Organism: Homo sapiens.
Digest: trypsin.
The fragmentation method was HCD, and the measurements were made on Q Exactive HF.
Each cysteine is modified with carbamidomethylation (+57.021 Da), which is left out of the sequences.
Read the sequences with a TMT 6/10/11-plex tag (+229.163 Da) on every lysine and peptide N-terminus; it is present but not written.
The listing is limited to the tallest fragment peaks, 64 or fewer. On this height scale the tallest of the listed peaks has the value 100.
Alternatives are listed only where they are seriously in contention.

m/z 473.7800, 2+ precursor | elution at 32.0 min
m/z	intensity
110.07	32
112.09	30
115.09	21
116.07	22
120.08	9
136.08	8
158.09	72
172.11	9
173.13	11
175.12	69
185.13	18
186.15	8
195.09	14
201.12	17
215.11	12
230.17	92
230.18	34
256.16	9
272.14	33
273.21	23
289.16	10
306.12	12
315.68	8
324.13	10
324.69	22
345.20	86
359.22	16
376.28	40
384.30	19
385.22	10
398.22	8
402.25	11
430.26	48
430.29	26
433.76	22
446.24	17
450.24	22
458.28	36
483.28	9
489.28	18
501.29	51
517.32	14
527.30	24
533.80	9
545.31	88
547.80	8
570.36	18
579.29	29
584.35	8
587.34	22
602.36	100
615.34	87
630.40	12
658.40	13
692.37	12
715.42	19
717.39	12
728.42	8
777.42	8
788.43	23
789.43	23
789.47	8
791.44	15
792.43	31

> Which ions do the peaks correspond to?
  175.12 y1
  289.16 y3
  402.25 y4
  489.28 y5
  602.36 y6
  345.20 b1
  458.28 b2
  545.31 b3
  658.40 b4
  715.42 b5
  158.09 y1-17
  215.11 y2-17
  272.14 y3-17
  385.22 y4-17
  584.35 y6-18
  527.30 b3-18
  430.29 a2
  517.32 a3
  630.40 a4
  112.09 imm(R-17)
  230.17 intact tag

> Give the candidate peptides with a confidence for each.
DISIGGR [99%]

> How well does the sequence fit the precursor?
The theoretical m/z is 473.7796, which gives an error of +0.9 ppm.

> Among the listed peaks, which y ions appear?
y1, y3, y4, y5 and y6.

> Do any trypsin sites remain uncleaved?
No missed sites.